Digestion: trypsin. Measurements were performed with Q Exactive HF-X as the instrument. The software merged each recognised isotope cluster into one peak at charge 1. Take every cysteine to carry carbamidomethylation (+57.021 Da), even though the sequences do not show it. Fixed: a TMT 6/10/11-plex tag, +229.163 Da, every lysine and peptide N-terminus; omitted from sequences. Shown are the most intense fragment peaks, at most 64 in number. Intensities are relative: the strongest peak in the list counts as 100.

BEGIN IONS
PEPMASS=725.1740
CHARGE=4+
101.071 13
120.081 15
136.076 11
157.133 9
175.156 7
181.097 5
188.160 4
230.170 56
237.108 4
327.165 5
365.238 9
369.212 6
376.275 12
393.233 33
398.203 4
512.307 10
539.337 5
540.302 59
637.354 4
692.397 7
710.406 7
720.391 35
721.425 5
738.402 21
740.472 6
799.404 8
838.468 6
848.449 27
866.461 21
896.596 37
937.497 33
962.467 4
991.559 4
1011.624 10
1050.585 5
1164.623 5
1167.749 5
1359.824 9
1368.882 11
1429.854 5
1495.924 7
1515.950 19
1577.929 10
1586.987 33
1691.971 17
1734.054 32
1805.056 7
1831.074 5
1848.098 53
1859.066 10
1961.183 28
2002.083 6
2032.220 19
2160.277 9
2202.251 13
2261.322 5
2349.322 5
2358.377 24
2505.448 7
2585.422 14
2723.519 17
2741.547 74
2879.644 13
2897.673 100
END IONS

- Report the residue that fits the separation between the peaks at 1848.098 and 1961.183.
  Subtraction gives 113.085, which matches the residue mass of leucine or isoleucine (L/I) (113.084).

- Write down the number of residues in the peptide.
  It has 16 residues.

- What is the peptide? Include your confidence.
  1. YFPTQALNFAFKDKYK (0.99)

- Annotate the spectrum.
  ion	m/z
parent	2897.673
b2	540.302
cleaved tag	230.170
y9	1848.098
y3	896.596
b4-H2O	720.391
b1	393.233
y7	1586.987
b6	937.497
y8	1734.054
y10	1961.183
b5-H2O	848.449
y14	2358.377
b4	738.402
b5	866.461
y11	2032.220
y6	1515.950
immonium F	120.081
immonium Q	101.071
y1	376.275
y5	1368.882
immonium Y	136.076
a2	512.307
y4	1011.624
a1	365.238
y12	2160.277
a4	710.406
y15	2505.448
b13	2002.083
a5	838.468
y9-NH3	1831.074
y2	539.337
b7	1050.585
internal PTQ	327.165
y13	2261.322
b8	1164.623
internal PTQA	398.203
b3	637.354